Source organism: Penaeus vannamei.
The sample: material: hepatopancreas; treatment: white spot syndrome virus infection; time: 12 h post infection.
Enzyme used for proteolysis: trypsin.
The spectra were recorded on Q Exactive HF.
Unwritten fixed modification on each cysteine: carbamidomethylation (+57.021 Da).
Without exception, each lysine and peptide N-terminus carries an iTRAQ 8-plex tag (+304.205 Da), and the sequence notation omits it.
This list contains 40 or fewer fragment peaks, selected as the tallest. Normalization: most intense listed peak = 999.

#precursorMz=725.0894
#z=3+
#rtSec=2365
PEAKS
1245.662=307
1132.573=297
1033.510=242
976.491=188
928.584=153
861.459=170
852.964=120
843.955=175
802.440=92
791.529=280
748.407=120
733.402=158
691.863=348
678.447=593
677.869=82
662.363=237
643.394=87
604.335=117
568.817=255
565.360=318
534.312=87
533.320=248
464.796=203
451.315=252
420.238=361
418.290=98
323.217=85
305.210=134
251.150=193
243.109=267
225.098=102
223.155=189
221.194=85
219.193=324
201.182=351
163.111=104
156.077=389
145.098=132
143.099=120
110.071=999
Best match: DIEAQN(deam)GVIHIINK
Estimated confidence: very strong
Not ruled out: nothing close
Mods: deamidation on N6 | Calculated mass: 2172.2364 Da | Share of listed intensity explained: 67% | Bonds covered: 13 of 13 | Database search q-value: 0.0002 | Protein: FAS1 domain-containing protein (C7M84_004579, A0A3R7P6G3) | Residues: 132-145 | Organism: Penaeus vannamei
Fragment matches: imm(H) 110.071 | internal IH-CO 223.155 | internal IH 251.150 | tag ion 305.210 | b(1) 420.238 | y(1) 451.315 | y(5) 2+ 464.796 | b(2) 533.320 | y(2) 565.360 | b(3) 662.363 | y(3) 678.447 | b(10) 2+ 691.863 | b(4) 733.402 | b(11) 2+ 748.407 | y(4) 791.529 | b(13)-H2O 2+ 852.964 | b(5) 861.459 | y(5) 928.584 | b(6) 976.491 | b(7) 1033.510 | b(8) 1132.573 | b(9) 1245.662